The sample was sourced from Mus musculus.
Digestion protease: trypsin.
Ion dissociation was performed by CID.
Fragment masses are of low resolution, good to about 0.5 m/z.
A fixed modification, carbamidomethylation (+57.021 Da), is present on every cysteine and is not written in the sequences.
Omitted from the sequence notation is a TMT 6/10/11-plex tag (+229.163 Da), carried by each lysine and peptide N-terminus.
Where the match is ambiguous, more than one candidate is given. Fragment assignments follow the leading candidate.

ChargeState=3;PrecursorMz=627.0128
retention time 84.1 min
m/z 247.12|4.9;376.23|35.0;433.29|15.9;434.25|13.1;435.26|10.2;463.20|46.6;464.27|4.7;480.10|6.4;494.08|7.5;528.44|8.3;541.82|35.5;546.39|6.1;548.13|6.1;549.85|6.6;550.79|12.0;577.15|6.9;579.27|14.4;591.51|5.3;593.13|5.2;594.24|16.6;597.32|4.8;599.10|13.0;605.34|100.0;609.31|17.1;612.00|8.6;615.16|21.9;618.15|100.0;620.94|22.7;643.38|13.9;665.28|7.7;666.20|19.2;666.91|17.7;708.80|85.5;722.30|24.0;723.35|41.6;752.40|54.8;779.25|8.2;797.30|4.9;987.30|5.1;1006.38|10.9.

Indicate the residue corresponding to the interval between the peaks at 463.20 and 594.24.
A gap of 131.04 fits methionine (M), residue mass 131.04.

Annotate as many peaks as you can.
376.23	y1 +K
463.20	y2 +S
594.24	y3 +M
722.30	y4 +Q
779.25	y5 +G
987.30	b7
494.08	b7(2+)
550.79	b8(2+) +L
579.27	b9(2+) +G
643.38	b10(2+) +Q
708.80	b11(2+) +M
752.40	b12(2+) +S
577.15	y3-NH3
797.30	b5-H2O
541.82	b8-H2O(2+)
620.94	prec-H2O(3+)
464.27	y2 isotope

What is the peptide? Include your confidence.
LDEDLATLGQMSK, high